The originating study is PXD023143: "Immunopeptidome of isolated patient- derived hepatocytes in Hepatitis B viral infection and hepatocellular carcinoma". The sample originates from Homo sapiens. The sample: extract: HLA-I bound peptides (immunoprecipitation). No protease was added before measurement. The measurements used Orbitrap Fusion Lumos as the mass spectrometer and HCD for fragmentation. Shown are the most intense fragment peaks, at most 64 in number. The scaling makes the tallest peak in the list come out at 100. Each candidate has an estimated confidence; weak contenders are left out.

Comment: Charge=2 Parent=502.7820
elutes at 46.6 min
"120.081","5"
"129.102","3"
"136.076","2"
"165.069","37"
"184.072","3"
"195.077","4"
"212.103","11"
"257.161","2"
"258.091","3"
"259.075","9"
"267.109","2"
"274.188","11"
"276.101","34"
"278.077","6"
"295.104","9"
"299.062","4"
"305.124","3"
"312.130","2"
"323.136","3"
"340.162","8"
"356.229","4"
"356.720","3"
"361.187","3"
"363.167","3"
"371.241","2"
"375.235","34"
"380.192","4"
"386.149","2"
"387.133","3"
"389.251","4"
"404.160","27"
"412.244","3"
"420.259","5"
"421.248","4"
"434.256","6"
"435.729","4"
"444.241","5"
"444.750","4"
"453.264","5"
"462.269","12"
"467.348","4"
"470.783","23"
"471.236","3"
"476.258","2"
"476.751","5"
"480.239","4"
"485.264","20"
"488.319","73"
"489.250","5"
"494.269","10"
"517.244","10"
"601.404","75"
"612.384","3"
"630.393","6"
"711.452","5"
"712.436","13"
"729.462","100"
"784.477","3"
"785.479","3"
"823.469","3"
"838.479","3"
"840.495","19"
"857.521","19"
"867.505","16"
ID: M(+15.99)QQILTRV
Conf.: 0.99
Mods: oxidation on M1; Monoisotopic mass: 1003.5485 Da; Explained intensity: 72%; Cleavages seen: 7 of 7; Taxon: Homo sapiens
Peak labels: 729.462 is y6; 601.404 is y5; 488.319 is y4; 276.101 is b2; 375.235 is y3; 404.160 is b3; 470.783 is precursor-CH4SO++; 840.495 is y7-NH3; 857.521 is y7; 712.436 is y6-NH3; 274.188 is y2; 212.103 is b2-CH4SO; 494.269 is precursor-NH3++; 517.244 is b4; 259.075 is b2-NH3; 340.162 is b3-CH4SO; 711.452 is y6-H2O; 489.250 is a4; 420.259 is y7-H2O++; 444.241 is b7++; 435.729 is b7-NH3++; 356.229 is y6-H2O++; 356.720 is y6-NH3++; 387.133 is b3-NH3; 258.091 is b2-H2O; 386.149 is b3-H2O; 371.241 is internal-LTR; 257.161 is y2-NH3